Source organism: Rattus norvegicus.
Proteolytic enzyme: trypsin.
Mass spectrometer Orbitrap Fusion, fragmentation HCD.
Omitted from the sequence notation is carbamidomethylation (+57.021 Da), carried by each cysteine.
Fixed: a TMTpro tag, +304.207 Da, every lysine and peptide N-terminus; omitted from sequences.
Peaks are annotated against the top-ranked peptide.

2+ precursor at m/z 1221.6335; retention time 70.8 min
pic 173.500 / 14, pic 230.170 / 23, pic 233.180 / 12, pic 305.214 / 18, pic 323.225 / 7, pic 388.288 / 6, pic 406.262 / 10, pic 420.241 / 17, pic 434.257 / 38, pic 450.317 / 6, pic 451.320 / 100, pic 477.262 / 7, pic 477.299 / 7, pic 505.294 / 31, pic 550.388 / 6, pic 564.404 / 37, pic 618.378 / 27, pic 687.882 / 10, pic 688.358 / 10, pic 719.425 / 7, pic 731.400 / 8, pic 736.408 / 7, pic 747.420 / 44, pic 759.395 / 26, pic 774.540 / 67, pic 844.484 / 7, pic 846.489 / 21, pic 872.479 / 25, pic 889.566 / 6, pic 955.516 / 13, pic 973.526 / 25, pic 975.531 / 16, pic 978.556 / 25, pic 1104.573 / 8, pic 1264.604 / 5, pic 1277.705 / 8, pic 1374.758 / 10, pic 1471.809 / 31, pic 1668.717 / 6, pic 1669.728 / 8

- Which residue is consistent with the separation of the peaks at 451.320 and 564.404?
  The gap is 113.084, which matches leucine or isoleucine (L/I), residue mass 113.084.

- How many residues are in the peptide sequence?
  Residue count: 16.

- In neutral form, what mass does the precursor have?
  2441.252 Da = 2 × (m/z − 1.00728).

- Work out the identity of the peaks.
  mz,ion
451.320,y1
564.404,y2
774.540,y4
889.566,y5
434.257,b1
505.294,b2
618.378,b3
747.420,b4
846.489,b5
975.531,b6
1104.573,b7
1264.604,b8
1668.717,b12
406.262,a1
477.299,a2
719.425,a4
305.214,whole tag
1669.728,b12 13C

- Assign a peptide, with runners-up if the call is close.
  EALEVEECSSDDPIIK
Estimated probability: 0.99

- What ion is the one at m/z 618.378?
  The signal at m/z 618.378 is annotated b3: the first 3 residues (EAL), charge 1+.